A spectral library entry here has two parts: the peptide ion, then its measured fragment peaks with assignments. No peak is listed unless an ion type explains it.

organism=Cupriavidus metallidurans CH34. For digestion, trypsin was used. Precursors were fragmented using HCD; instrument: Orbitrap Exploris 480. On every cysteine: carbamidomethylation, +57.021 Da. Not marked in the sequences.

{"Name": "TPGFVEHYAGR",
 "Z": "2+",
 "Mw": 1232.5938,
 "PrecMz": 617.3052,
 "data": [[136.076, 56, "immonium Y"], [158.092, 14, "y1-NH3"], [171.113, 75, "a2"], [175.119, 96, "y1"], [199.107, 19, "b2"], [238.119, 14, "b3-H2O"], [256.129, 33, "b3"], [302.150, 33, "y5++"], [303.177, 17, "y3"], [416.209, 18, "y7++"], [466.239, 41, "y4"], [518.252, 29, "y9++"], [566.778, 87, "y10++"], [603.299, 66, "y5"], [732.341, 68, "y6"], [831.413, 71, "y7"], [978.486, 25, "y8"], [1035.493, 100, "y9"]]}
ID confidence: secure

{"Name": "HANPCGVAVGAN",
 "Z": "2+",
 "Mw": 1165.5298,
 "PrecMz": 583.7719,
 "data": [[129.102, 7, "internal GV-CO"], [133.061, 100, "y1"], [157.097, 8, "internal GV"], [171.112, 6, "internal VA"], [187.071, 11, "y2-NH3"], [204.098, 15, "y2"], [209.102, 7, "b2"], [228.135, 21, "internal GVA"], [261.119, 13, "y3"], [305.135, 20, "b3-H2O"], [323.147, 15, "b3"], [360.187, 8, "y4"], [368.659, 13, "b7++"], [404.182, 11, "b8++"], [637.252, 27, "b6"], [708.323, 9, "a7"], [736.322, 33, "b7"], [807.358, 44, "b8"], [906.428, 8, "b9"]]}
ID confidence: secure